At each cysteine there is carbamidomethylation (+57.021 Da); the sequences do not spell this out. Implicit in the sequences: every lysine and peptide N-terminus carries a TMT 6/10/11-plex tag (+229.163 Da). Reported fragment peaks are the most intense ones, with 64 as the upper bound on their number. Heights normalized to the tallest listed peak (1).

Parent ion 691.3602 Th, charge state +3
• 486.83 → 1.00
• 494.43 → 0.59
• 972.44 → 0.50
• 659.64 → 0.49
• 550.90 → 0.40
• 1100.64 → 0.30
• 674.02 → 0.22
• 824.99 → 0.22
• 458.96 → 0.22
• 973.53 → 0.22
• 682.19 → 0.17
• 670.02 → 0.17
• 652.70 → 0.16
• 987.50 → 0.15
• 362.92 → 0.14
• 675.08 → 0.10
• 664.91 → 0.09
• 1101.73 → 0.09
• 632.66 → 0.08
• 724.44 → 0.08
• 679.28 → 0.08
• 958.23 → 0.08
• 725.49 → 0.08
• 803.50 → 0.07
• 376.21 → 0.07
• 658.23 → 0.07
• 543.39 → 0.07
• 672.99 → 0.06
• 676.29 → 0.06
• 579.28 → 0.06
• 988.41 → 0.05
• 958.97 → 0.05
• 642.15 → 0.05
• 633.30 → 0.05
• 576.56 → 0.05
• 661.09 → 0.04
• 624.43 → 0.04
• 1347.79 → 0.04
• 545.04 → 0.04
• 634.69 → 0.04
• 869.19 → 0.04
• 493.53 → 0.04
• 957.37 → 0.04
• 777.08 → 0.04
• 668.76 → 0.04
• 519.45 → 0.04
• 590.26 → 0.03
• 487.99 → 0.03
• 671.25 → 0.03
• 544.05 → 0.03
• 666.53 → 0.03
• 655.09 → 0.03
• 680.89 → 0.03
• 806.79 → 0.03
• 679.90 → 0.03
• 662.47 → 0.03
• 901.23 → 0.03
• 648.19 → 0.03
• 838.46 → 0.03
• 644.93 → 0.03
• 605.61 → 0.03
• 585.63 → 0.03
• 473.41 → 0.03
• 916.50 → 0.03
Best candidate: SVELEEALPPTSADGTAR
Match probability: 90%
Also possible: none close
Modified residues: only the fixed ones
Precursor error: -2.3 ppm
Intensity explained: 50%
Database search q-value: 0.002
From protein: H1.10 linker histone (H1f10, A0A991ENW0)
Location: 53-70
Species: Mus musculus
Stretches of unproven order: S1-E6, P9-S12, A13-R18
Explained peaks:
- 458.96: b6++
- 486.83: y10++
- 494.43: b7++
- 543.39: y11++
- 550.90: b8++
- 590.26: y6
- 916.50: b6
- 972.44: y10
- 973.53: y10 isotope
- 987.50: b7
- 988.41: b7 isotope
- 1100.64: b8
- 1101.73: b8 isotope

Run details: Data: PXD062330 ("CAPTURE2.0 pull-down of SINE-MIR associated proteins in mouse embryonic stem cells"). The biological source of the sample is Mus musculus. Experimental condition: strain: embryonic stem cells; material: cells; extract: CAPTURE2.0 biotin pull-down (biotinylated dCas9 with MIR-targeting sgRNAs). enzyme=trypsin. Which instrument and fragmentation? Orbitrap Eclipse and CID. Fragment tolerance: 0.5 m/z.